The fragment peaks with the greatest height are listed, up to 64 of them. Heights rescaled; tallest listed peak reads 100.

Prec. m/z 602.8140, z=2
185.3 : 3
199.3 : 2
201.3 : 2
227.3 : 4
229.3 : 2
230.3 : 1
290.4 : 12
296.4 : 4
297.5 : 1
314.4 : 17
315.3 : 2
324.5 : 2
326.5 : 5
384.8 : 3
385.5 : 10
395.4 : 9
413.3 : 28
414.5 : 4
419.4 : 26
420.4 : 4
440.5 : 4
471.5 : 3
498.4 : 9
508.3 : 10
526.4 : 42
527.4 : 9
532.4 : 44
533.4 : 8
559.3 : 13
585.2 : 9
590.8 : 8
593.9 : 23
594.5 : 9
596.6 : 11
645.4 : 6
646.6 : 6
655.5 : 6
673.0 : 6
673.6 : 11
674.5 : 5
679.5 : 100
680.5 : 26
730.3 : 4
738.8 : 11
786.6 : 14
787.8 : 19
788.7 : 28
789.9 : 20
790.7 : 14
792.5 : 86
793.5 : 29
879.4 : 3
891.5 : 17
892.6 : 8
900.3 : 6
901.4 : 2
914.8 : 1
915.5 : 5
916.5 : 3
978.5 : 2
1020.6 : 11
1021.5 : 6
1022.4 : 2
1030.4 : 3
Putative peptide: SPEVLFIEDR
Probability correct: 0.99
Not ruled out: none
Molecular formula: C54H85N13O18; Precursor mass error: -0.1 ppm
Interpreted peaks: y2 at 290.4; y3 at 419.4; y4 at 532.4; y5 at 679.5; y6 at 792.5; y7 at 891.5; y8 at 1020.6; y9^2+ at 559.3; b2 at 185.3; b3 at 314.4; b4 at 413.3; b5 at 526.4; b6 at 673.6; b7 at 786.6; b8 at 915.5; b3-H2O at 296.4; b4-H2O at 395.4; b5-H2O at 508.3; b6-H2O at 655.5; a5 at 498.4; p-H2O^2+ at 593.9; b4 M+1 at 414.5; y3 M+1 at 420.4; b5 M+1 at 527.4; y4 M+1 at 533.4; b6 M+1 at 674.5; y5 M+1 at 680.5; y6 M+1 at 793.5; y7 M+1 at 892.6; b8 M+1 at 916.5; y8 M+1 at 1021.5

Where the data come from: Species listed for the study: Synechococcus sp. and Picosynechococcus sp. PCC 7002. The sample: strain: PCC 7002; material: cells; medium: A+ medium, 37 °C, continuous light; treatment: biotin-phenol 2.5 mM 30 min then H2O2 10 mM 1 min (APEX2 labelling); extract: streptavidin enrichment of biotinylated proteins, on-bead trypsin digest. Enzyme: trypsin. The peptides were measured on Q Exactive HF-X. The fragment scans are low resolution (about ±0.5 m/z).